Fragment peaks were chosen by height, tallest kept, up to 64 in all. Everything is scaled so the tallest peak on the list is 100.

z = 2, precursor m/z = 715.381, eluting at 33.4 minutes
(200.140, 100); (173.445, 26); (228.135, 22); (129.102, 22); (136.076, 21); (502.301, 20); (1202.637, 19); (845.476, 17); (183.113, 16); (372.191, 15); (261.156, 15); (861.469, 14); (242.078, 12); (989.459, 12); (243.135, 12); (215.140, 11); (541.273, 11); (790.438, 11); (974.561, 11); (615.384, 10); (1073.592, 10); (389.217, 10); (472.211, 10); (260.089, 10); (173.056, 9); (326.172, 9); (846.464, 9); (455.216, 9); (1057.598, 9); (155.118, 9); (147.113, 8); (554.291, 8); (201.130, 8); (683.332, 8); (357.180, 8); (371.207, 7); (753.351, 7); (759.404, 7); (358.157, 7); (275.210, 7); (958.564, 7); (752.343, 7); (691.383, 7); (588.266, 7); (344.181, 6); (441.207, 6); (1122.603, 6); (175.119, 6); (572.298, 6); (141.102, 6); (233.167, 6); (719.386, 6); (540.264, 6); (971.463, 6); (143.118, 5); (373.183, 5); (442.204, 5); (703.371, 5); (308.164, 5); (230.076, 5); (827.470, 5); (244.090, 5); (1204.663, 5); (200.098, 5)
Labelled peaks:
m/z 147.113: y1
m/z 261.156: y2
m/z 389.217: y3
m/z 502.301: y4
m/z 615.384: y5
m/z 845.476: y7
m/z 958.564: y8
m/z 1073.592: y9
m/z 1202.637: y10
m/z 228.135: b2
m/z 357.180: b3
m/z 472.211: b4
m/z 129.102: y1-H2O
m/z 371.207: y3-H2O
m/z 372.191: y3-NH3
m/z 827.470: y7-H2O
m/z 200.140: a2
m/z 326.172: int(IET-H2O)
m/z 344.181: int(IET)
Match: NIEDIETLLQNK (99%)
Modifications: none | Theoretical neutral mass: 1428.7460 Da | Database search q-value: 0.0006 | Protein match: Polysaccharide deacetylase (HMPREF0397_0556, D5RBH1) | Taxon: Fusobacterium nucleatum | Observed mass: 1428.747 Da

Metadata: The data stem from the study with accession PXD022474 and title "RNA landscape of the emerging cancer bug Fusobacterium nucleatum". Material from Fusobacterium nucleatum subsp. nucleatum ATCC 23726 was analysed. Experimental condition: strain: ATCC 23726. Proteins were proteolysed with trypsin. Instrument = Orbitrap Fusion; fragmentation = HCD.